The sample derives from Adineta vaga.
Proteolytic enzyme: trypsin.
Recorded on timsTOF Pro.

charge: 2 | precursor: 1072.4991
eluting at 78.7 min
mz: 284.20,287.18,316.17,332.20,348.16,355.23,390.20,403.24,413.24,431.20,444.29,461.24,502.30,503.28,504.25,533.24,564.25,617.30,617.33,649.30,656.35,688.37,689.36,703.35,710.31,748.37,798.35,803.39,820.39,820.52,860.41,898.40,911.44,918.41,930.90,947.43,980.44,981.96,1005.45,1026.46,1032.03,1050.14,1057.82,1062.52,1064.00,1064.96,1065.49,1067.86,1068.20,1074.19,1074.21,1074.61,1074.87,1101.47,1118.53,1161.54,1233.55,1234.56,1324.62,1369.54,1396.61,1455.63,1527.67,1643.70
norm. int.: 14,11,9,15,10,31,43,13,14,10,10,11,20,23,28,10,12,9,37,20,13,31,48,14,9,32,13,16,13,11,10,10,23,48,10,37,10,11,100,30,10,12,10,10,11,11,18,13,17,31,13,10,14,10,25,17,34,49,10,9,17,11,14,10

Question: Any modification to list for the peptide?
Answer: No, there is none to report.

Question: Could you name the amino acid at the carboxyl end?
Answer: The residue is lysine (K).

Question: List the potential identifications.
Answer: LAVAFDMYDISDDGQIDQK
How sure: almost certain, 99%
Other contenders: none

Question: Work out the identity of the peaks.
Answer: 390.20 -> y3, 503.28 -> y4, 688.37 -> y6, 803.39 -> y7, 918.41 -> y8, 1005.45 -> y9, 1118.53 -> y10, 1233.55 -> y11, 1396.61 -> y12, 1527.67 -> y13, 930.90 -> y16^2, 980.44 -> y17^2, 284.20 -> b3, 355.23 -> b4, 502.30 -> b5, 617.33 -> b6, 748.37 -> b7, 911.44 -> b8, 1026.46 -> b9, 1234.56 -> y11 13C

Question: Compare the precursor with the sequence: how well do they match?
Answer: Against the calculated m/z of 1072.4963, the error is +2.7 ppm.

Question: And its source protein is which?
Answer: EF-hand domain-containing protein (EDS130_LOCUS23120, A0A814TF22, Adineta ricciae), residues 106 to 124.

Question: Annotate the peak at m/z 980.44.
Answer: m/z 980.44 is labelled y17^2, which refers to the last 17 residues (VAFDMYDISDDGQIDQK), charge 2+.